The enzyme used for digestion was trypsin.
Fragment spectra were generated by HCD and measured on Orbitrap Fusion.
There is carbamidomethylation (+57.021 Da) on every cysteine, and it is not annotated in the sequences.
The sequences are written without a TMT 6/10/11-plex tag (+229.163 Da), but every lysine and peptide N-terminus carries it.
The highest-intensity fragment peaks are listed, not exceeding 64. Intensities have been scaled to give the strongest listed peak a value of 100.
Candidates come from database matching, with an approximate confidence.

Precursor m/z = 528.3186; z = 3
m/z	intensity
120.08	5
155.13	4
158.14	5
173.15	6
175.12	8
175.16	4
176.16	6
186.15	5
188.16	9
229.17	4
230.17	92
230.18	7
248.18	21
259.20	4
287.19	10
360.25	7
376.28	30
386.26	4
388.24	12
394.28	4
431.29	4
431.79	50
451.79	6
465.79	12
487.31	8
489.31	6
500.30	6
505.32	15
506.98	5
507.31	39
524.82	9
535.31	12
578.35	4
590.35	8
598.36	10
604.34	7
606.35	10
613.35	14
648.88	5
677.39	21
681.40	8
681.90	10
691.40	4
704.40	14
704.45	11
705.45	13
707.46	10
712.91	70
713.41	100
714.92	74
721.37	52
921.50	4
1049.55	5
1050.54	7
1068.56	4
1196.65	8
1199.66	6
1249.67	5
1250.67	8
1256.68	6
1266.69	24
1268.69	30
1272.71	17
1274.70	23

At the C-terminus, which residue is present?
Lysine, K.

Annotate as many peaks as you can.
376.28 = y1+ +K, 505.32 = y2+ +E, 431.79 = y3++ +K, 489.31 = y4++ +D, 524.82 = y5++ +A, 598.36 = y6++ +F, 648.88 = y7++ +T, 287.19 = b1+ +G, 388.24 = b2+ +T, 535.31 = b3+ +F, 606.35 = b4+ +A, 721.37 = b5+ +D, 604.34 = b7++ +KE, 487.31 = y2-H2O+, 259.20 = a1+, 360.25 = a2+, 507.31 = a3+, 578.35 = a4+, 691.40 = int FADK, 120.08 = imm(F), 230.17 = whole tag

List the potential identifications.
- GTFADKEK	99%

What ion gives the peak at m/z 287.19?
m/z: 287.19 | Ion: b1+ | Description: the first residue (G), charge 1+

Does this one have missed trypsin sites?
Count: 1. Location: after K6.